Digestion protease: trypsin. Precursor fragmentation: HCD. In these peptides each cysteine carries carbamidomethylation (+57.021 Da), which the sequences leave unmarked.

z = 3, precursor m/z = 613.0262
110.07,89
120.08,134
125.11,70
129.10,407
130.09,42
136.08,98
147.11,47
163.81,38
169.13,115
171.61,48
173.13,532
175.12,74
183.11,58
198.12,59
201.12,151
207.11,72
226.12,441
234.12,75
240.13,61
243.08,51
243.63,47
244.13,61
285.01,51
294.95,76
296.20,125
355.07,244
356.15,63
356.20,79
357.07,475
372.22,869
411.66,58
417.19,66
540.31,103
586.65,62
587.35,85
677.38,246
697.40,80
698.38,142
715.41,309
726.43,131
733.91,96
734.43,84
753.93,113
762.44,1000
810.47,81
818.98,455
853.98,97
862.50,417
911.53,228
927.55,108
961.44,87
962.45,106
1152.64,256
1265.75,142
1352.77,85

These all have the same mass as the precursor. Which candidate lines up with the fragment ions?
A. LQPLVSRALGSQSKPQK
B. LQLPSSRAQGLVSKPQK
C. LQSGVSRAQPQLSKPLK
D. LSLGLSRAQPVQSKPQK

Candidate D. Ion matches (b and y): 5 for A, 4 for B, 4 for C and 11 for D.

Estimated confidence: 99%
Annotation:
y1-H2O+ 129.10
y1-NH3+ 130.09
y1+ 147.11
a2+ 173.13
b2-H2O+ 183.11
QP-CO internal 198.12
b2+ 201.12
QP internal 226.12
b3-H2O+ 296.20
y3+ 372.22
PVQSK internal 540.31
y5+ 587.35
y12++ 677.38
y6-H2O+ 697.40
y6-NH3+ 698.38
y6+ 715.41
y13++ 733.91
y14-NH3++ 753.93
y14++ 762.44
y15-NH3++ 810.47
y15++ 818.98
y16-NH3++ 853.98
y16++ 862.50
y8+ 911.53